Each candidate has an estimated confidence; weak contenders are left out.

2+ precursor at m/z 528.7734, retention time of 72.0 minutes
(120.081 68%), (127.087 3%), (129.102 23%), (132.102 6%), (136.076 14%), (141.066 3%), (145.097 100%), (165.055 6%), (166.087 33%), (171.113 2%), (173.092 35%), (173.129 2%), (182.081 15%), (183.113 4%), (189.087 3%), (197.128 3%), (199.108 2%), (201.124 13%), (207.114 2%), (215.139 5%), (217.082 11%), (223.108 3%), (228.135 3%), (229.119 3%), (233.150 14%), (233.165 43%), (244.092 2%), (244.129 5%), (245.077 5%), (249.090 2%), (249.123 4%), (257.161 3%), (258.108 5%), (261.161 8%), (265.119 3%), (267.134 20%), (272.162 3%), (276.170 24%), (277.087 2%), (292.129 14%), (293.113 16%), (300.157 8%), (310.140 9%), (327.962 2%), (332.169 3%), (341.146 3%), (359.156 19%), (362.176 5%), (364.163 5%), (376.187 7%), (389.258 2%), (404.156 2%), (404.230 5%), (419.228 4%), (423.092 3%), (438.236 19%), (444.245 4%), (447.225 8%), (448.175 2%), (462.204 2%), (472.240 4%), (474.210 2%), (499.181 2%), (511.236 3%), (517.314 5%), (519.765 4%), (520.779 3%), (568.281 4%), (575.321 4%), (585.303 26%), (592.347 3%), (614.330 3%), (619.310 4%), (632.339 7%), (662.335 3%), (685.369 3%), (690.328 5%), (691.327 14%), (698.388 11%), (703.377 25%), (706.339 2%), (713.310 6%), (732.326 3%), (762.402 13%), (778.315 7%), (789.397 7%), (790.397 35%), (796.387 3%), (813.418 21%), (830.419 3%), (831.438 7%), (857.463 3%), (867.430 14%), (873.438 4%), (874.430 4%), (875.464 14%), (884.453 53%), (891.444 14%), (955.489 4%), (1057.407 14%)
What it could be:
1) TAADIFKQY, 0.99
Calculated monoisotopic mass: 1055.5288 Da
Precursor mass error: +3.3 ppm
Share of listed intensity explained: 61%
Backbone bonds with an ion: 8 of 8
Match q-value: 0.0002
From protein: Cohesin subunit SA-2 (STAG2, Q8N3U4)
Position in protein: 881-889
Neutral mass: 1055.532 Da
Stretches of unproven order: none
Peak annotations:
182.081  y1
310.140  y2
438.236  y3
585.303  y4
698.388  y5
813.418  y6
884.453  y7
955.489  y8
173.092  b2
244.129  b3
359.156  b4
472.240  b5
619.310  b6
875.464  b8
292.129  y2-H2O
293.113  y2-NH3
568.281  y4-NH3
796.387  y6-NH3
867.430  y7-NH3
341.146  b4-H2O
145.097  a2
444.245  a5
519.765  precursor-H2O++
201.124  int(DI-CO)
229.119  int(DI)
233.165  int(IF-CO)
257.161  int(KQ)
258.108  int(AAD)
261.161  int(IF)
276.170  int(FK)
300.157  int(ADI)
376.187  int(DIF)
389.258  int(IFK)
404.230  int(FKQ)
447.225  int(ADIF)
517.314  int(IFKQ)
120.081  Imm-F
136.076  Imm-Y

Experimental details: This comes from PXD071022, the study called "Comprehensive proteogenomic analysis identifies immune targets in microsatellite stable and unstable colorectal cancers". The sample was sourced from Homo sapiens. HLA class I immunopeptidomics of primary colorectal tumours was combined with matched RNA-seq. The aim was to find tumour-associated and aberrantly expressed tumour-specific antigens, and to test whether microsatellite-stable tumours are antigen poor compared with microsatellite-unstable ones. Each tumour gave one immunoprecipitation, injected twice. Sample details: material: primary tumor tissue (large intestine); clinical group: colorectal adenocarcinoma; extract: HLA class I peptides (W6/32 immunoprecipitation). Keep in mind that nobody digested this sample with a protease before measuring it. MS used: Orbitrap Ascend.